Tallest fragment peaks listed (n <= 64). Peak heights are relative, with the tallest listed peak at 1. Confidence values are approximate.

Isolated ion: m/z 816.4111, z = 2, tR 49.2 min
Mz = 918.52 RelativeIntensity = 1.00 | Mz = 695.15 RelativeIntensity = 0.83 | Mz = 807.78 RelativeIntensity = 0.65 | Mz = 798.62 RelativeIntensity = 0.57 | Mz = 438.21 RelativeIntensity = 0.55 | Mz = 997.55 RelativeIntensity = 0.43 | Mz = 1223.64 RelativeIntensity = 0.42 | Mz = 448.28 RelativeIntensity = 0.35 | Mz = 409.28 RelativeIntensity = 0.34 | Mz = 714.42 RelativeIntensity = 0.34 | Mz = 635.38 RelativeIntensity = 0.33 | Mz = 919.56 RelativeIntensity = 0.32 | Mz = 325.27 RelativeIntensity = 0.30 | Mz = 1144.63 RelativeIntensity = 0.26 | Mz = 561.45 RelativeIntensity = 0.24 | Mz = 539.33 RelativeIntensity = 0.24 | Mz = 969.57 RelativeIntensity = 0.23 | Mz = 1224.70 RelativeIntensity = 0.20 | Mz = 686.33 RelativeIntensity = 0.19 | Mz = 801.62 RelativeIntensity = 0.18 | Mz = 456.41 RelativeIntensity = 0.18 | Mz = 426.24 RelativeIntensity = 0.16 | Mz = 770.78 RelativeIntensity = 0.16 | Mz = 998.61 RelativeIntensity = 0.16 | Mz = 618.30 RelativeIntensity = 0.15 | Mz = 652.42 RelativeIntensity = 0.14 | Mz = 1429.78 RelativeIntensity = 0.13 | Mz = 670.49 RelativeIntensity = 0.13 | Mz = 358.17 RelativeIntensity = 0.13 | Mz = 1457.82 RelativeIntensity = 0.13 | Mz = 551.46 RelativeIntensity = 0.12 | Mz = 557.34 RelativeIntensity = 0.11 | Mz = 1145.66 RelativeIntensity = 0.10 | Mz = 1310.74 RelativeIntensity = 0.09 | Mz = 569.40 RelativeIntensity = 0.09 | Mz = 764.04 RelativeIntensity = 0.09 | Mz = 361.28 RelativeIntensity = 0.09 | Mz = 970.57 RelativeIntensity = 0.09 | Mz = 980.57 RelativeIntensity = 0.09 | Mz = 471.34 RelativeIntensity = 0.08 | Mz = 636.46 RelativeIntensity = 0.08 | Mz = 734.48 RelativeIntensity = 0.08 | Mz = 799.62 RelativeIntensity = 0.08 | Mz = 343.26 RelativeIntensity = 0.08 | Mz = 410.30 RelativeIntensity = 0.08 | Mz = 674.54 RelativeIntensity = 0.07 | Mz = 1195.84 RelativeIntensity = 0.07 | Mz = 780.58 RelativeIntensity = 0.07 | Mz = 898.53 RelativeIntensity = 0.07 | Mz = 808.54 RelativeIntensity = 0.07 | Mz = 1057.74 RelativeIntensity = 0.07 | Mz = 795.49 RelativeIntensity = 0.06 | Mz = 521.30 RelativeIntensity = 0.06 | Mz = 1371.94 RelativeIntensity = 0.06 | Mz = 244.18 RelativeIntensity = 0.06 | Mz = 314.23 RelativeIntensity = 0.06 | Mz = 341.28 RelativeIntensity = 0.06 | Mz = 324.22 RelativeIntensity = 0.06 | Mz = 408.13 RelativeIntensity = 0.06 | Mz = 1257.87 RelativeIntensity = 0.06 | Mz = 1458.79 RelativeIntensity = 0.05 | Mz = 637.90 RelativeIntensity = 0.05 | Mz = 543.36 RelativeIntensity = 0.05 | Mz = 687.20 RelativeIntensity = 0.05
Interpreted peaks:
| m/z | ion |
|---|---|
| 409.28 | y(3) |
| 635.38 | y(5) |
| 734.48 | y(6) |
| 918.52 | y(8) |
| 637.90 | y(11)(2+) |
| 695.15 | y(12)(2+) |
| 244.18 | b(2) |
| 358.17 | b(3) |
| 471.34 | b(4) |
| 714.42 | b(6) |
| 898.53 | b(8) |
| 997.55 | b(9) |
| 1223.64 | b(11) |
| 1310.74 | b(12) |
| 1457.82 | b(13) |
| 521.30 | y(4)-17 |
| 618.30 | y(5)-17 |
| 1057.74 | y(9)-17 |
| 1144.63 | y(10)-17 |
| 341.28 | b(3)-17 |
| 980.57 | b(9)-17 |
| 686.33 | a(6) |
| 969.57 | a(9) |
| 1429.78 | a(13) |
| 807.78 | parent-18(2+) |
| 410.30 | y(3)+i |
| 636.46 | y(5)+i |
| 919.56 | y(8)+i |
| 998.61 | b(9)+i |
| 1145.66 | y(10)-17+i |
| 1224.70 | b(11)+i |
| 1458.79 | b(13)+i |
Hits:
1. (cam)-GENISRPSVPESFR | 65%
2. GE(cam)NISRPSVPESFR | 10%
Localization is not certain.
Observed mass: 1630.808 Da

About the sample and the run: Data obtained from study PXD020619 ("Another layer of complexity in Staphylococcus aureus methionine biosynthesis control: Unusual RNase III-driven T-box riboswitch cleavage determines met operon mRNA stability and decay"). Organism of origin: Staphylococcus aureus subsp. aureus str. Newman. Conditions of this sample: strain: Newman; material: cells; medium: chemically defined medium without methionine; treatment: methionine addition after methionine deprivation; dose: 10 mM methionine; time: 240 min after methionine addition; method: Orbitrap Elite, label-free. The protein sample was treated with trypsin for digestion. The experiment used CID for fragmentation. Low-resolution MS/MS; allow 0.5 m/z on fragment masses.